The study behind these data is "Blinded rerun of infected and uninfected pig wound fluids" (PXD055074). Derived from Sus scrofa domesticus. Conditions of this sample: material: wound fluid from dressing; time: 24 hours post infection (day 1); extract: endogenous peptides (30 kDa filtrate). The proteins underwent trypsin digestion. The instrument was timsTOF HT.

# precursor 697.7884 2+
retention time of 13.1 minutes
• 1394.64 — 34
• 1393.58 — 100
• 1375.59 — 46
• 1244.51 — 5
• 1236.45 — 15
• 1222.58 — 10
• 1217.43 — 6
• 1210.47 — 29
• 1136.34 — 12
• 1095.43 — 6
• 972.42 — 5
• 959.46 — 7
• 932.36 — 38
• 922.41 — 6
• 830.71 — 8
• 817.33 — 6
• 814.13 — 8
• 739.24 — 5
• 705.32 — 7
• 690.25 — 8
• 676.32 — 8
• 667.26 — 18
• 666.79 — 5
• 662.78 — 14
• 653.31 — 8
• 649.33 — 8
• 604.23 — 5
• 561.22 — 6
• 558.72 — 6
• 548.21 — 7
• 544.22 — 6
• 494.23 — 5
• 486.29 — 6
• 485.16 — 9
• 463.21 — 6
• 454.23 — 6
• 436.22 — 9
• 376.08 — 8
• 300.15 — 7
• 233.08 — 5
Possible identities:
  AIDYDEDEDGRP, toss-up
Neutral mass: 1393.562 Da
Peaks accounted for: 932.36 = y8, 1210.47 = y10, 300.15 = b3, 548.21 = y9++, 1095.43 = y9, 463.21 = b4, 817.33 = y7